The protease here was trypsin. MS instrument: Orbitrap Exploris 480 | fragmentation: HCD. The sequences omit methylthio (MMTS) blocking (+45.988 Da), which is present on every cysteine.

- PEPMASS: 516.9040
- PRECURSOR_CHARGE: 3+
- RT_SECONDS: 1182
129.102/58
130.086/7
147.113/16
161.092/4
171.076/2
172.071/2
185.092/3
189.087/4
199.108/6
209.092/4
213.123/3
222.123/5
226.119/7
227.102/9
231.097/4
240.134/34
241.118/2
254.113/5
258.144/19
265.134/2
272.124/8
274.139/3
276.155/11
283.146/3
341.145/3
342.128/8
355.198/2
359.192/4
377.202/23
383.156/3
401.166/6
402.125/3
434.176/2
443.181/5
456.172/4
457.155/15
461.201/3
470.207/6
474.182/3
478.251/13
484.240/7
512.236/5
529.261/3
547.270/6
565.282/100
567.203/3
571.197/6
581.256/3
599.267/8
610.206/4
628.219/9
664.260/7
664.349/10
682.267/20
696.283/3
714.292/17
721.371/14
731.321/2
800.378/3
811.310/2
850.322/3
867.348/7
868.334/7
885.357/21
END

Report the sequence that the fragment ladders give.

The neutral mass is 1547.690 Da for the 3+ precursor at m/z 516.9040.

The y ions, taken from the C-terminus, build up from water plus a proton (19.018):
y1 147.113: +128.095 = K
y2 276.155: +129.042 = E
y3 377.202: +101.047 = T
y4 478.251: +101.049 = T
y5 565.282: +87.031 = S
y6 664.349: +99.067 = V
y7 721.371: +57.022 = G
Subtract the last y ion from the whole peptide (MH+): 827.33 = residues left unassigned

b series | from N-terminus | start H+ (1.007):
b2 258.144: +257.137 = a gap, perhaps E + K, or R + T
b3 355.198: +97.054 = P
b4 484.240: +129.042 = E
b5 599.267: +115.027 = D
b6 714.292: +115.025 = D
b8 885.357: +171.065 = a gap, perhaps G + N

Across the two ladders, b 714.292 to the complement of y 721.371: 114.04 = N

Combined: [257.137 Da]PEDDNGVSTTEK. These steps give only the mass of each gap.

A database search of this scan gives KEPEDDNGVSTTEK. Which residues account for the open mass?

The gap of 257.137 is KE, calculated 257.138.
The peptide's calculated mass is 1547.695 Da.

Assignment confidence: confident
Fragment ions: y1 = 147.11 | y2 = 276.16 | y3 = 377.20 | y4 = 478.25 | y5 = 565.28 | y5++ = 283.15 | y6 = 664.35 | y7 = 721.37 | b2 = 258.14 | b3 = 355.20 | b4 = 484.24 | b5 = 599.27 | b6 = 714.29 | b8 = 885.36 | b8++ = 443.18 | y1-H2O = 129.10 | y1-NH3 = 130.09 | y3-H2O = 359.19 | y5-H2O = 547.27 | y5-H2O++ = 274.14 | b2-H2O = 240.13 | b2-NH3 = 241.12 | b5-H2O = 581.26 | b6-H2O = 696.28 | b7-NH3 = 811.31 | b8-H2O = 867.35 | b8-NH3 = 868.33 | b8-H2O++ = 434.18 | internal ST-CO = 161.09 | internal ST-H2O = 171.08 | internal NG = 172.07 | internal ST = 189.09 | internal EP-CO = 199.11 | internal EP-H2O = 209.09 | internal EP = 227.10 | internal TE = 231.10 | internal PED = 342.13 | internal DDNG = 402.13 | internal PEDD = 457.16 | internal PEDDN = 571.20 | internal PEDDNG = 628.22